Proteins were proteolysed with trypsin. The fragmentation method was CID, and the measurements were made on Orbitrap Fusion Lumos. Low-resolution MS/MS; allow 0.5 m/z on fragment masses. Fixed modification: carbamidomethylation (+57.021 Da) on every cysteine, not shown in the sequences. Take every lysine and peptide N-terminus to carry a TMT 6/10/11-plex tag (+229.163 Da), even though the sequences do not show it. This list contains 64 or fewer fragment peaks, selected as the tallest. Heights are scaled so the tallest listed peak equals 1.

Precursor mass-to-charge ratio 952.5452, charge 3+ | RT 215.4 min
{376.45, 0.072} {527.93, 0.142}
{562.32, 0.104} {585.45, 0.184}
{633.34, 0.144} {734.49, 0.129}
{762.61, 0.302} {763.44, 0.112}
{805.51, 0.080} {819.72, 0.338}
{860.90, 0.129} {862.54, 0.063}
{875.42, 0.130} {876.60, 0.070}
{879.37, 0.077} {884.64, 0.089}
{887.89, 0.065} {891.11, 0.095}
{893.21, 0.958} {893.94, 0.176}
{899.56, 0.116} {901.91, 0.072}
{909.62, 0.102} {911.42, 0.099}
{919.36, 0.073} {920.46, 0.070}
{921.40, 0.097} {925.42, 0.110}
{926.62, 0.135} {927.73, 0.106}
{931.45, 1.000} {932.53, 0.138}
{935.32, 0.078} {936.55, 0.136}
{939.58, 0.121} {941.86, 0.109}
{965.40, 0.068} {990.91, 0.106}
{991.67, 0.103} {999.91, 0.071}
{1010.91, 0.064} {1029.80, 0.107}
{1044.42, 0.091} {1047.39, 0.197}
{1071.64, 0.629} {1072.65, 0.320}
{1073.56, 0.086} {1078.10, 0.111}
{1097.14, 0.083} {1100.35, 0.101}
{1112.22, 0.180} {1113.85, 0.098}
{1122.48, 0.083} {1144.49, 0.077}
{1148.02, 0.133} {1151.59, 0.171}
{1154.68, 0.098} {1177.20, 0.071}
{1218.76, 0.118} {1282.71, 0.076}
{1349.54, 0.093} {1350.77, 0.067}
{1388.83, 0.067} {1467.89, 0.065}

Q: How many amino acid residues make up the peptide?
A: 20 amino acid residues.

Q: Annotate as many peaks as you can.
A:
- 376.45: y1
- 527.93: b6^2
- 562.32: y2
- 585.45: b7^2
- 633.34: y3
- 734.49: b10^2
- 762.61: y4
- 763.44: y4 13C
- 819.72: b12^2
- 875.42: y5
- 876.60: y5 13C
- 893.21: b13^2
- 901.91: y14^2
- 939.58: b5
- 941.86: b14^2
- 990.91: b15^2
- 1047.39: b16^2
- 1071.64: y7
- 1072.65: y7 13C
- 1112.22: b17^2
- 1148.02: b18^2
- 1151.59: b7-H2O
- 1218.76: y8
- 1282.71: b8
- 1388.83: y10
- 1467.89: b10

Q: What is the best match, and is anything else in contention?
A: AKPALDDLGQGLM[Oxidation]PVLEAWK (99%)

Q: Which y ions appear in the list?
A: y1, y2, y3, y4, y5, y7, y8, y10 and y14.